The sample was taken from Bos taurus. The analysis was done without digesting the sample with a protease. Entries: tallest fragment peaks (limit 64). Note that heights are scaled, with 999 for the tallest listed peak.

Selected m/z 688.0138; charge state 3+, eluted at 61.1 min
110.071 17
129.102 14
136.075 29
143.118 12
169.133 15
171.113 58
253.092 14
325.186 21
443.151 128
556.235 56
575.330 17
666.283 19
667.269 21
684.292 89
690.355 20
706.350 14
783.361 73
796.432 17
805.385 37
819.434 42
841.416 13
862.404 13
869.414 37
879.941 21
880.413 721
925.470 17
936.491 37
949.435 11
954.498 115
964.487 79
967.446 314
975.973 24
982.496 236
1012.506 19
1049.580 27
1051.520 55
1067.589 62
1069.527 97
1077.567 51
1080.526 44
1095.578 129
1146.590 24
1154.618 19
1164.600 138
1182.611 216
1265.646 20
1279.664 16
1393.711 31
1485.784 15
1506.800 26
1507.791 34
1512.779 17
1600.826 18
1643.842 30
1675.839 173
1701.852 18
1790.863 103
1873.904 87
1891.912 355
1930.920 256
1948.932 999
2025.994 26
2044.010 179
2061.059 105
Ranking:
1. IGTDYRLYLSPVQIHDDG: 99%
Formula: C92H140N24O30; Calculated mass: 2061.0167 Da; Bonds covered: 15 of 17; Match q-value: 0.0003; Source protein: T-cell surface protein tactile (CD96, Q3MHP9); Position in protein: 209-226; Organism: Bos taurus
Annotation: 110.071 -> immonium H | 136.075 -> immonium Y | 143.118 -> a2 | 171.113 -> b2 | 253.092 -> HD internal | 325.186 -> PVQ internal | 443.151 -> y4 | 556.235 -> y5 | 575.330 -> PVQIH internal | 666.283 -> y6-H2O | 667.269 -> y6-NH3 | 684.292 -> y6 | 690.355 -> PVQIHD internal | 706.350 -> b6 | 783.361 -> y7 | 819.434 -> b7 | 862.404 -> y8-H2O | 880.413 -> y8 | 936.491 -> b16(2+) | 949.435 -> y9-H2O | 954.498 -> a8 | 964.487 -> b8-H2O | 967.446 -> y9 | 982.496 -> b8 | 1067.589 -> a9 | 1077.567 -> b9-H2O | 1080.526 -> y10 | 1095.578 -> b9 | 1154.618 -> a10 | 1164.600 -> b10-H2O | 1182.611 -> b10 | 1279.664 -> b11 | 1506.800 -> b13 | 1507.791 -> b13 isotope | 1512.779 -> y13 | 1675.839 -> y14 | 1790.863 -> y15 | 1873.904 -> y16-H2O | 1891.912 -> y16 | 1930.920 -> y17-H2O | 1948.932 -> y17